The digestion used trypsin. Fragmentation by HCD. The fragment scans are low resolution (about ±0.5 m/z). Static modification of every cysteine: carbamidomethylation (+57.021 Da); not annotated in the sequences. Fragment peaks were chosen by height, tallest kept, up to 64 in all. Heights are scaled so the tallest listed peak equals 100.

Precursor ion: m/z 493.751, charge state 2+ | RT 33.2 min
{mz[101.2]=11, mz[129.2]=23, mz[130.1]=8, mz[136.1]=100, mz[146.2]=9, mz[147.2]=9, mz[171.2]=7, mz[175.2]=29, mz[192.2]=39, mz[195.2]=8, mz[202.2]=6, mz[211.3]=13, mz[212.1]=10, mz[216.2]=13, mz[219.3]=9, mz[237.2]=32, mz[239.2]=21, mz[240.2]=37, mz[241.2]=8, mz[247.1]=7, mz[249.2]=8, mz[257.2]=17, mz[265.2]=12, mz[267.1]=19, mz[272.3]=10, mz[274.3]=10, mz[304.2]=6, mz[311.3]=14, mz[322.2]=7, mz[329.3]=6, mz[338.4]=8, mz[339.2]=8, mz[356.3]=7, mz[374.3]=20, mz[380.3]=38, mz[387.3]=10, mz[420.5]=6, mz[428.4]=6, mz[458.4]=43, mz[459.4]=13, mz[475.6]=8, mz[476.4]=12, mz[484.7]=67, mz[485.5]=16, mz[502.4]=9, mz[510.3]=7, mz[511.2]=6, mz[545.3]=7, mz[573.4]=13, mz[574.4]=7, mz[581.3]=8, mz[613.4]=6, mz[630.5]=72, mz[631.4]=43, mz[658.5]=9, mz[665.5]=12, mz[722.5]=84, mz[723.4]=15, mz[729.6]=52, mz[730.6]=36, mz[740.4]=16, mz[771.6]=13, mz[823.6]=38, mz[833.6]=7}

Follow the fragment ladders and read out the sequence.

Precursor m/z 493.751, charge 2+, neutral mass 985.487 Da.

y series | from C-terminus | start H2O + H+ (19.018):
y1 147.2: +128.2 = K/Q
y ion 374.3: +227.1 = a gap that may be A + R, or K/Q + V, or L/I + N (this step gives no order)
y ion 502.4: +128.1 = K/Q
y ion 665.5: +163.1 = Y
y ion 722.5: +57.0 = G
y ion 823.6: +101.1 = T
Remaining mass between the last y ion and MH+: 162.9 = Y

b series, reading in from the N-terminus, initial value a proton (1.007):
b2 265.2: +264.2 = a gap that may be T + Y (this step gives no order)
b3 322.2: +57.0 = G
b5 613.4: +291.2 = a gap that may be C(+57.02) + M, or K/Q + Y (this step gives no order)

The steps fix YTGY(K/Q)[227.1 Da](K/Q), where a mass stands for residues that they leave open.

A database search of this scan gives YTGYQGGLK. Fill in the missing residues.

GGL weighs 227.127, for the gap of 227.1.
The whole peptide comes to 985.487 Da, against 985.487 measured.

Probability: 99%
Assignments:
- y7, 722.5
- p-H2O++, 484.7
- y8, 823.6
- a2, 237.2
- y1-H2O, 129.2
- y4, 374.3
- y7 isotope, 723.4
- b2, 265.2
- y6, 665.5
- y1, 147.2
- y5, 502.4
- b2-H2O, 247.1
- b3, 322.2
- b5, 613.4
- b3-H2O, 304.2